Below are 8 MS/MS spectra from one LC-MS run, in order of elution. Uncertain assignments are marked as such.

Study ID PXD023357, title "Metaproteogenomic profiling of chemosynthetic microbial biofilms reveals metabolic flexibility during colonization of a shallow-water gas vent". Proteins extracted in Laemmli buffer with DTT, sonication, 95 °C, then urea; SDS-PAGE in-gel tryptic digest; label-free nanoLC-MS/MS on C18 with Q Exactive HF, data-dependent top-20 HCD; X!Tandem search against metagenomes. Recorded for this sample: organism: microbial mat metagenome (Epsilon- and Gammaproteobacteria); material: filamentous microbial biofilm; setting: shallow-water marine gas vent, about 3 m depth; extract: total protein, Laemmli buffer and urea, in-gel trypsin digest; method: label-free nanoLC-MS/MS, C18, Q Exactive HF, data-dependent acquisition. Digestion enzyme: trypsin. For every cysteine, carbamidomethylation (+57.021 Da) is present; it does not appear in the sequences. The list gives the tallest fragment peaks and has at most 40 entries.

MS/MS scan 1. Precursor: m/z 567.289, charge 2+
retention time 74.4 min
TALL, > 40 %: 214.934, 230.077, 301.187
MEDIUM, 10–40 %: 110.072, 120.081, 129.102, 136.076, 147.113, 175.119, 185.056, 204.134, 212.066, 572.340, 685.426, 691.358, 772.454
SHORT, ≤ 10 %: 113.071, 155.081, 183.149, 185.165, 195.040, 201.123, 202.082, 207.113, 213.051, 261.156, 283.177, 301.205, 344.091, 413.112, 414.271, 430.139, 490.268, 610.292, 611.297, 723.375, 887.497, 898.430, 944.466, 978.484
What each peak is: y1 +K at 147.113 | y2 +G at 204.134 | y3 +P at 301.187 | y4 +L at 414.271 | y6 +GT at 572.340 | y7 +I at 685.426 | y8 +S at 772.454 | b2 +DN at 230.077 | y1-H2O at 129.102 | y3-H2O at 283.177 | b2-H2O at 212.066 | b2-NH3 at 213.051 | b3-NH3 at 344.091 | b4-H2O at 430.139 | a2 at 202.082 | PG internal at 155.081 | SI internal at 201.123
Proposed peptide: DNMSIGTLPGK at M+1 99%
Share of listed intensity explained: 58%; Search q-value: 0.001; Residues whose order the peaks leave open: D1-N2, G6-T7

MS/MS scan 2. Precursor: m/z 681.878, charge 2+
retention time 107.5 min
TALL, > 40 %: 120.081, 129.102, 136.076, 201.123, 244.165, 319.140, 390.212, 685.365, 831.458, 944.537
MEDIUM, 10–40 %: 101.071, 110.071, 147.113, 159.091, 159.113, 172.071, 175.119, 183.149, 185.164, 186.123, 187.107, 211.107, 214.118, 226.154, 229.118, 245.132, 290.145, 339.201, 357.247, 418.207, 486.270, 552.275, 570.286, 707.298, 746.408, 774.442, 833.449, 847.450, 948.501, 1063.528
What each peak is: y1 +K at 147.113 | y2 +P at 244.165 | y3 +I at 357.247 | y8 at 774.442 | y9 +G at 831.458 | y10 +L at 944.537 | b3 +FGN at 319.140 | b4 +V at 418.207 | y1-H2O at 129.102 | y2-H2O at 226.154 | a4 at 390.212 | SV-CO internal at 159.113 | GN internal at 172.071 | NV-CO internal at 186.123 | SV internal at 187.107 | NV internal at 214.118 | imm F at 120.081
Proposed peptide: FGNVLGSSGSVIPK at M+1 99%
Share of listed intensity explained: 59%; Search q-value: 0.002; Residues whose order the peaks leave open: F1-N3, S7-V11

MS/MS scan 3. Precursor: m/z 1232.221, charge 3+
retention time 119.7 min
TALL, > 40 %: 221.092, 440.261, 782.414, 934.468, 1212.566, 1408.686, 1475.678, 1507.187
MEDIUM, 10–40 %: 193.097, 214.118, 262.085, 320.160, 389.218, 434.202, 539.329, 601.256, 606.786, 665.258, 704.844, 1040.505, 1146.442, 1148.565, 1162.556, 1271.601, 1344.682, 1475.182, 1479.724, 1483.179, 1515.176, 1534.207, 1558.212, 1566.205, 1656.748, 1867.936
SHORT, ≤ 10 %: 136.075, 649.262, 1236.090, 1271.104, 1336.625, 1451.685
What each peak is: y4 at 440.261 | y5 +V at 539.329 | y7 +NE at 782.414 | y11 at 1212.566 | y11++ at 606.786 | y13 +PV at 1408.686 | y13++ at 704.844 | y14 +A at 1479.724 | y17 +PYK at 1867.936 | y17++ at 934.468 | y19++ +PD at 1040.505 | y22++ +FS(+27.99)E at 1236.090 | y23++ +A at 1271.601 | y28++ at 1558.212 | b2 +GY at 221.092 | b3 +V at 320.160 | y11-CH4SO at 1148.565 | y13-CH4SO at 1344.682 | a2 at 193.097 | PYK internal at 389.218 | imm Y at 136.075
Proposed peptide: GYVEMTPEDMAFS(+27.99)EPDPYKAPVPAM(+15.99)DNEVPPAR 35%

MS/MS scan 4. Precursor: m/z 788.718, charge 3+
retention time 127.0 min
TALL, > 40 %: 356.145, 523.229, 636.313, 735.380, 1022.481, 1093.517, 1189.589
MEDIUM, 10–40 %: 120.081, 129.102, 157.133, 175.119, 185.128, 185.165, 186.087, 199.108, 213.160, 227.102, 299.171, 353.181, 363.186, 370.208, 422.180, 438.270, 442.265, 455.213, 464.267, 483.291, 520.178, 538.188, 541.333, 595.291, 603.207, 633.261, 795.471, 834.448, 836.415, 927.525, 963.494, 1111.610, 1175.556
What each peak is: y1 +R at 175.119 | y3 +SC at 422.180 | y4 +T at 523.229 | y5 +I at 636.313 | y6 +V at 735.380 | y7 +V at 834.448 | y8 +E at 963.494 | y10 +PE at 1189.589 | y10++ at 595.291 | b2 +VI at 213.160 | b5 +ASA at 442.265 | b6 +V at 541.333 | b12 at 1175.556 | a2 at 185.165 | IA-CO internal at 157.133 | IA internal at 185.128 | EP-CO internal at 199.108 | EP internal at 227.102 | EPE internal at 356.145 | PEEV internal at 455.213 | imm F at 120.081
Proposed peptide: VIASAVAN(+0.98)GDFEPEEVVITSCR 90%
Share of listed intensity explained: 62%; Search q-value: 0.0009; Residues whose order the peaks leave open: V1-I2, A3-A5, A7-E12, P13-E14, S20-C21

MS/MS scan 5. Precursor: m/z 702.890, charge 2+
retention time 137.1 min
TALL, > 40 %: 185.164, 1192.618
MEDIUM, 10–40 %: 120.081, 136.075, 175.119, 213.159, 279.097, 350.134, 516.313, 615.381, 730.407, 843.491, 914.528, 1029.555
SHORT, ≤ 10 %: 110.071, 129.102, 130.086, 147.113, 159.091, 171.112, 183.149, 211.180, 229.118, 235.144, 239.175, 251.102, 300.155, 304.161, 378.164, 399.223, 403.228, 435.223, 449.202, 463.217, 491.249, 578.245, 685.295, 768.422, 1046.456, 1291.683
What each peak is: nothing assigned
Proposed peptide: no peptide assigned

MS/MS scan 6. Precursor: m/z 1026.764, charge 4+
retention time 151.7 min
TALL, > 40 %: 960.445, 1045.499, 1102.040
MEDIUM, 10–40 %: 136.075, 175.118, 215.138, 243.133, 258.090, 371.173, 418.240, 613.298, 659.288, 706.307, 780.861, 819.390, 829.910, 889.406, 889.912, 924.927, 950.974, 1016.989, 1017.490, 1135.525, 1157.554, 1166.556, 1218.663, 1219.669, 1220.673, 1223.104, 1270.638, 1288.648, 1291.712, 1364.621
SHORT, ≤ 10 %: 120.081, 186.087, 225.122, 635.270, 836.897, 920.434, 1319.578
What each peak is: y1 +R at 175.118 | y3 +KD at 418.240 | y10 at 1364.621 | y14++ at 889.406 | y15++ +A at 924.927 | y16++ +A at 960.445 | y17++ +L at 1016.989 | y18++ +G at 1045.499 | y19++ +I at 1102.040 | y20++ +E at 1166.556 | y21++ +L at 1223.104 | b2 +EL at 243.133 | b11 at 1288.648 | b14++ +PCI at 829.910 | b16++ +LE at 950.974 | y20-H2O++ at 1157.554 | b2-H2O at 225.122 | b11-H2O at 1270.638 | a2 at 215.138 | AN internal at 186.087 | PC internal at 258.090 | PCI internal at 371.173 | PCILE internal at 613.298 | imm Y at 136.075 | y14++ 13C at 889.912 | y17++ 13C at 1017.490
Proposed peptide: ELGPTYIHLYTPCILEIGLAANEGLWEMKEQDKDR at M+1 90%
Share of listed intensity explained: 76%; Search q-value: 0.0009; Residues whose order the peaks leave open: E1-L2, G3-T11, P12-I14, N22-L25, W26-D32, K33-D34

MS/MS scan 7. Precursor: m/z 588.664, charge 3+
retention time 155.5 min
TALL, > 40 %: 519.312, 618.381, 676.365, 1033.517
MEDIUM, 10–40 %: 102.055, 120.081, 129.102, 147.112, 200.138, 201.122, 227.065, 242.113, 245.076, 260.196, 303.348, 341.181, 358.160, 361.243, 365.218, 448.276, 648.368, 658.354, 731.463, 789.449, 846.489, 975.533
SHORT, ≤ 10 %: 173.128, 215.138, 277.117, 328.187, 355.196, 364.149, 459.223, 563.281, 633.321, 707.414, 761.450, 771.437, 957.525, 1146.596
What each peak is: nothing assigned
Proposed peptide: not identified

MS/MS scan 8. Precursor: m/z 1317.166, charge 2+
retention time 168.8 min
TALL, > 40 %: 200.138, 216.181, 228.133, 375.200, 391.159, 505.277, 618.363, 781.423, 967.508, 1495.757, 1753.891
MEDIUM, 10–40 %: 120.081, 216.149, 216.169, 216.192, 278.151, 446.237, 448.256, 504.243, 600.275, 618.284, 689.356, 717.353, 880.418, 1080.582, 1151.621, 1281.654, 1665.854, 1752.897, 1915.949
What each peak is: y2 +MK at 278.151 | y4 +GL at 448.256 | y5 +G at 505.277 | y6 +I at 618.363 | y7 +Y at 781.423 | y16 at 1752.897 | y17 +Y at 1915.949 | b2 +NI at 228.133 | b3 +F at 375.200 | b4 +A at 446.237 | b6 +GD at 618.284 | b7 +V at 717.353 | b8 +Y at 880.418 | b6-H2O at 600.275 | a2 at 200.138 | a7 at 689.356 | FAGD internal at 391.159 | imm F at 120.081 | y16 13C at 1753.891
Proposed peptide: NIFAGDVYAGLSQEALW(+15.99)YIGGLMK at M+1 90%
Share of listed intensity explained: 70%; Residues whose order the peaks leave open: N1-I2, G5-D6, A9-W17, G21-L22, M23-K24